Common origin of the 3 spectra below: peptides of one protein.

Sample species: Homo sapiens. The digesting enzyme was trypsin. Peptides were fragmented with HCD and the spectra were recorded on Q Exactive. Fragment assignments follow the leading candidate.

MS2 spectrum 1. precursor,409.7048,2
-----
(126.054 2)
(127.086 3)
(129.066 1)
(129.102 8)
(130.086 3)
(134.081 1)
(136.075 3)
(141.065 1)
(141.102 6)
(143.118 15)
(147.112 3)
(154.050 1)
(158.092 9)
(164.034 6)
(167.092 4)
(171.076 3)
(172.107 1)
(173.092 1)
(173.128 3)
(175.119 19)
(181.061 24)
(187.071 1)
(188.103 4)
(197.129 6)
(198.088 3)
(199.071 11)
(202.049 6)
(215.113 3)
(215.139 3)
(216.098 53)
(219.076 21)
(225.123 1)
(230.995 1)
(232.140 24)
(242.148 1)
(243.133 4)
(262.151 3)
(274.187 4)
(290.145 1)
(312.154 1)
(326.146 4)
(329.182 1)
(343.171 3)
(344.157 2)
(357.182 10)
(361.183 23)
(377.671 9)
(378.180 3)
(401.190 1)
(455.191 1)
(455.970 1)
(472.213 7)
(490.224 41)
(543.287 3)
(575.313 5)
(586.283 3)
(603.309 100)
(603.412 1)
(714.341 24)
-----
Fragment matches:
m/z 175.119: y1
m/z 232.140: y2
m/z 361.183: y3
m/z 490.224: y4
m/z 603.309: y5
m/z 216.098: b2
m/z 329.182: b3
m/z 158.092: y1-17
m/z 215.113: y2-17
m/z 343.171: y3-18
m/z 344.157: y3-17
m/z 472.213: y4-18
m/z 586.283: y5-17
m/z 714.341: y6-17
m/z 357.182: y6-18^2
m/z 198.088: b2-18
m/z 199.071: b2-17
m/z 312.154: b3-17
m/z 188.103: a2
m/z 401.190: precursor-17^2
m/z 187.071: EG internal
m/z 215.139: LE-28 internal
m/z 225.123: LE-18 internal
m/z 242.148: QL internal
m/z 243.133: LE internal
Proposed sequence: SQLEEGR (99%)

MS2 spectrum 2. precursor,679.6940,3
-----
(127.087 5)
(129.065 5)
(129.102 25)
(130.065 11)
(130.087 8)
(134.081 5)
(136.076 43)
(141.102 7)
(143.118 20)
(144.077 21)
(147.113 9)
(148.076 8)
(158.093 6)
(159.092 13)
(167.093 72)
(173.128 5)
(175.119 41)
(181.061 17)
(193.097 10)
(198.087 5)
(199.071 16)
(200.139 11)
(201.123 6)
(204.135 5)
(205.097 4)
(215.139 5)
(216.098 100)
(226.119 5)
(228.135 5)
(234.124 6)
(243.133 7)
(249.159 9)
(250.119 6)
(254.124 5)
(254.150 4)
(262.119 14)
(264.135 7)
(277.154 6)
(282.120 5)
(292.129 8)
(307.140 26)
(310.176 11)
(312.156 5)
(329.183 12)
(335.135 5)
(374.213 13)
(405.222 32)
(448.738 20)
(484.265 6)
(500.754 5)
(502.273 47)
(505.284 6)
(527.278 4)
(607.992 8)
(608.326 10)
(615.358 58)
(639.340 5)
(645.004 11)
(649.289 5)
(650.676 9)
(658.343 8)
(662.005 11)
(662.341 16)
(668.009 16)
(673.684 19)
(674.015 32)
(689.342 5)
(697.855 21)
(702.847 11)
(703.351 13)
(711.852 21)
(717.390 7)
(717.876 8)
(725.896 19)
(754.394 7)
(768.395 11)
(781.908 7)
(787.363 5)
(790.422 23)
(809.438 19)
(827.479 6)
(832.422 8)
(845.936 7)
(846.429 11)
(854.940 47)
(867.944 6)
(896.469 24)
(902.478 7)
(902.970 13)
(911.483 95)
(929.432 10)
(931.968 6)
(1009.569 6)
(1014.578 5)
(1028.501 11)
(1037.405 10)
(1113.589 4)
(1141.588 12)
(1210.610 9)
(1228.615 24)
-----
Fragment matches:
m/z 175.119: y1
m/z 374.213: y3
m/z 502.273: y4
m/z 615.358: y5
m/z 809.438: y6
m/z 405.222: y6^2
m/z 896.469: y7
m/z 448.738: y7^2
m/z 505.284: y8^2
m/z 725.896: y12^2
m/z 790.422: y13^2
m/z 854.940: y14^2
m/z 911.483: y15^2
m/z 607.992: y15^3
m/z 650.676: y16^3
m/z 216.098: b2
m/z 329.183: b3
m/z 929.432: b8
m/z 1028.501: b9
m/z 1141.588: b10
m/z 1228.615: b11
m/z 711.852: b12^2
m/z 768.395: b13^2
m/z 832.422: b14^2
m/z 867.944: b15^2
m/z 931.968: b16^2
m/z 158.093: y1-17
m/z 484.265: y4-18
m/z 717.390: y12-17^2
m/z 781.908: y13-17^2
m/z 845.936: y14-18^2
m/z 846.429: y14-17^2
m/z 902.478: y15-18^2
m/z 902.970: y15-17^2
m/z 198.087: b2-18
m/z 199.071: b2-17
m/z 312.156: b3-17
m/z 1210.610: b11-18
m/z 702.847: b12-18^2
m/z 1113.589: a10
m/z 673.684: precursor-18^3
m/z 674.015: precursor-17^3
m/z 173.128: LS-28 internal
m/z 201.123: LS internal
m/z 215.139: LE-28 internal
m/z 243.133: LE internal
m/z 254.124: SH[+57.0215]-28 internal
m/z 282.120: SH[+57.0215] internal
m/z 608.326: y15^3 iso1
m/z 703.351: b12-18^2 iso1
Proposed sequence: SQLEEGREVLSH[+57.0215]LQAQR (90%)

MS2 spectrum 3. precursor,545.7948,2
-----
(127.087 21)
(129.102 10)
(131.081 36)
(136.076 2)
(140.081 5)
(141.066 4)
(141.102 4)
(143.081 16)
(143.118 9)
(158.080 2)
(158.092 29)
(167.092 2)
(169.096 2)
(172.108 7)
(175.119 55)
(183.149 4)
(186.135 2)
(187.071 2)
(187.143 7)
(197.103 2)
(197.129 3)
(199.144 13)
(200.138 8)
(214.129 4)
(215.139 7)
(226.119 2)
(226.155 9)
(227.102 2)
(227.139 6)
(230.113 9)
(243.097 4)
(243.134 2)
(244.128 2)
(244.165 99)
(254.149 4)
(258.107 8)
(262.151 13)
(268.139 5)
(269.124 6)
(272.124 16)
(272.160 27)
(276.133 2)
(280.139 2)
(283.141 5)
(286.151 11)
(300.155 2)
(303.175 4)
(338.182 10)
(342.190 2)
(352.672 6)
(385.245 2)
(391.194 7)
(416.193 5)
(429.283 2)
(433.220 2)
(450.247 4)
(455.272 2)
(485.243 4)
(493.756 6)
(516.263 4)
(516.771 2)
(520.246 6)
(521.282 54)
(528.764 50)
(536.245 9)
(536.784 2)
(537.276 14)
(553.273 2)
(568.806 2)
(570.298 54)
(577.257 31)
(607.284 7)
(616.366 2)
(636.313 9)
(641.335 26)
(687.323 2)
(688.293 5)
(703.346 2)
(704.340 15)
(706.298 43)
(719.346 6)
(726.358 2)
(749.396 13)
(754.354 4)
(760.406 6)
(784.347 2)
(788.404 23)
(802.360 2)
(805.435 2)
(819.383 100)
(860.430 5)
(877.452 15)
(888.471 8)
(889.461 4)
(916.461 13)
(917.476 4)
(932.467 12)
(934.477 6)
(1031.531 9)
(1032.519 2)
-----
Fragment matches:
m/z 175.119: y1
m/z 303.175: y2
m/z 450.247: y3
m/z 521.282: y4
m/z 636.313: y5
m/z 749.396: y6
m/z 877.452: y7
m/z 214.129: b1
m/z 342.190: b2
m/z 455.272: b3
m/z 570.298: b4
m/z 641.335: b5
m/z 788.404: b6
m/z 916.461: b7
m/z 158.092: y1-17
m/z 286.151: y2-17
m/z 433.220: y3-17
m/z 860.430: y7-17
m/z 553.273: b4-17
m/z 186.135: a1
m/z 760.406: a6
m/z 888.471: a7
m/z 536.784: precursor-18^2
m/z 537.276: precursor-17^2
m/z 300.155: LDA internal
Proposed sequence: [+57.0215]-RQLDAFQR (85%)

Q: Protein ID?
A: Filensin (BFSP1, Q12934).

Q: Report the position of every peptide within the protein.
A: RQLDAFQR (70-77), SQLEEGR (223-229), SQLEEGREVLSHLQAQR (223-239).

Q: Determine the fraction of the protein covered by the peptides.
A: Covered: 25 of 665 residues = 4%.